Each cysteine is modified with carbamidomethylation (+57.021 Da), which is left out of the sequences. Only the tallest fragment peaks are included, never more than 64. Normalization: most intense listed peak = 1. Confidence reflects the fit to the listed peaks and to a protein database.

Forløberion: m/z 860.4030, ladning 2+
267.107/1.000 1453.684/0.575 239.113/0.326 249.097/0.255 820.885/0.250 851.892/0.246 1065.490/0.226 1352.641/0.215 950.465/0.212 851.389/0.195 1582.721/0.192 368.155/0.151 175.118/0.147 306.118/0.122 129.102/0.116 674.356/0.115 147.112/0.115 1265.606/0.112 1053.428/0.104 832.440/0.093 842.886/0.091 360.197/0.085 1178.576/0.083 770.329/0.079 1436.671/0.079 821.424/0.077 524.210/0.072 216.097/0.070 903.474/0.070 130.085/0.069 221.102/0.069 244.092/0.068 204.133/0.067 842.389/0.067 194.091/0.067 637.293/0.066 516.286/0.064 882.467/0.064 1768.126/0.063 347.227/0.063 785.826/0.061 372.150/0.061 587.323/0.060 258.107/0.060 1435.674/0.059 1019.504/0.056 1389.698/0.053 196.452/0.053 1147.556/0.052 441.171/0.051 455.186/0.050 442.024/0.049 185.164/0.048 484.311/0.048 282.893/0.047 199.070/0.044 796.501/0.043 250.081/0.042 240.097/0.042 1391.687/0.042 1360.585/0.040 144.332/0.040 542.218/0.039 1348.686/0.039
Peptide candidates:
  HETSSIDEFSAGVANR (prob. 0.99)
Calculated mass: 1718.7860 Da | Intensity explained: 66% | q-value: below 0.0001 | Protein match: Glutamine synthetase (GLUL, A0A671V013) | Residues: 327-342 | Taxon: Sparus aurata | Order taken from the database: G12-V13, A14-N15
Fragment assignments: 175.118 y(1), 216.097 internal SAG, 239.113 a(2), 249.097 b(2)-H2O, 267.107 b(2), 360.197 y(3), 368.155 b(3), 455.186 b(4), 516.286 y(5), 524.210 b(5)-H2O, 542.218 b(5), 587.323 y(6), 637.293 b(6)-H2O, 674.356 y(7), 770.329 b(7), 821.424 y(8), 851.389 precursor-H2O^2, 851.892 precursor-H2O^2 13C, 950.465 y(9), 1065.490 y(10), 1178.576 y(11), 1265.606 y(12), 1352.641 y(13), 1360.585 b(13), 1435.674 y(14)-H2O, 1436.671 y(14)-NH3, 1453.684 y(14), 1582.721 y(15)

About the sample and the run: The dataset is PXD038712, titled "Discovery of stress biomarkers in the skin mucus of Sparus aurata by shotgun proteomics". The sample was prepared from Sparus aurata. The sample: material: skin mucus; treatment: hypoxia. Digestion protease: trypsin. The mass spectrometer used for acquisition was Q Exactive.